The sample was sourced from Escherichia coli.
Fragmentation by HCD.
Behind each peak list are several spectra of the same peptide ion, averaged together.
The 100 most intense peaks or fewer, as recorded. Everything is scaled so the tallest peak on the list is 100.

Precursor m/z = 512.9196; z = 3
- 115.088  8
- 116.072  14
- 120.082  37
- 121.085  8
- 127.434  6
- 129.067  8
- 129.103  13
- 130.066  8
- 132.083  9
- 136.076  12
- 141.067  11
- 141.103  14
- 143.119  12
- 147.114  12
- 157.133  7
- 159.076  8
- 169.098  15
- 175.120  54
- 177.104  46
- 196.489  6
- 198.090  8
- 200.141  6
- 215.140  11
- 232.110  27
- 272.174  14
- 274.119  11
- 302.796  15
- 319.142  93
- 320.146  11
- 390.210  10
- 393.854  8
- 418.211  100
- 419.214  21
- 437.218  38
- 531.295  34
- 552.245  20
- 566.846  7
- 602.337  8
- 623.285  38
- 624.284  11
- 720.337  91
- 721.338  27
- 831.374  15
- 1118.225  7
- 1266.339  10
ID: [Carbamidomethyl]-FNVLASQPADFDR
Probability correct: 99%
Modified residues: carbamidomethylation on the N-terminus; Chemical formula: C68H101N19O22; Calculated monoisotopic mass: 1535.7369 Da; Share of listed intensity explained: 74%; Bond coverage: 9 of 12; Protein: Ribose import binding protein RbsB (rbsB, P02925); Species: Escherichia coli; Residues the ladder does not order: F1-N2, S6-Q7, F11-D12
Fragment annotation:
* 120.082 = imm F
* 121.085 = imm F+i
* 141.067 = internal AS-18
* 141.103 = internal PA-28
* 159.076 = internal AS
* 169.098 = internal PA
* 175.120 = y1
* 177.104 = a1
* 319.142 = b2
* 320.146 = b2+i
* 418.211 = b3
* 419.214 = b3+i
* 437.218 = y3
* 531.295 = b4
* 552.245 = y4
* 602.337 = b5
* 623.285 = y5
* 624.284 = y5+i
* 720.337 = y6
* 721.338 = y6+i
* 831.374 = y7-17